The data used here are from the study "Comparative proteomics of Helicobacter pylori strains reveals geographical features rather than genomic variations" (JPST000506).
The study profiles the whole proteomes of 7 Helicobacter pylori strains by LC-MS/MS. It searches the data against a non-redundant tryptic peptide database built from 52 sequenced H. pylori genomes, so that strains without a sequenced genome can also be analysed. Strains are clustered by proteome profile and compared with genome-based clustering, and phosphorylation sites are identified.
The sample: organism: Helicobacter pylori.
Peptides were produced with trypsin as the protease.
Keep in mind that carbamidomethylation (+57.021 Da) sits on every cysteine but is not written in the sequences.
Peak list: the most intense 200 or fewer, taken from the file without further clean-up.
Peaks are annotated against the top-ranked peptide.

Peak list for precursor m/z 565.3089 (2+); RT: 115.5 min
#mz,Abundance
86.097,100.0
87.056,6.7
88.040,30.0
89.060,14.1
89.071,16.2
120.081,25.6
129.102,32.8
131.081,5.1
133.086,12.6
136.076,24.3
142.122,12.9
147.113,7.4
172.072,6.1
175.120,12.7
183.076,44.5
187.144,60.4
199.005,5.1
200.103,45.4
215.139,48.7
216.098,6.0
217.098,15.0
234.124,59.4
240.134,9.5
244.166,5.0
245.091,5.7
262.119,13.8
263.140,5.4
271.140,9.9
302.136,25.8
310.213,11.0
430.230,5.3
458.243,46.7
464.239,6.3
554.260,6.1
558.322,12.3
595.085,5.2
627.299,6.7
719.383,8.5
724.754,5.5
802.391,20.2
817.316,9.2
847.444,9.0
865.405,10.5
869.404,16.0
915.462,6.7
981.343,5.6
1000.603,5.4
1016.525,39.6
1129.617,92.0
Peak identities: y3 +PDA (302.136) | y4 +K (430.230) | y5 +K (558.322) | y7 +ED (802.391) | y8 2+ +L (458.243) | y9 +T (1016.525) | b2 +IT (215.139) | b3-H2O (310.213) | a2 (187.144) | precursor (1129.617) | immonium L/I (86.097) | immonium D (88.040)
Sequence: ITLEDKKPDA 99%
Mods: none
Chemical formula: C49H84N12O18
Calculated mass: 1128.6027 Da
Precursor error: +0.5 ppm
Matched intensity: 49%
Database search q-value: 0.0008
Measured neutral mass: 1128.603 Da
Order not shown by the fragments: E4-D5, P8-A10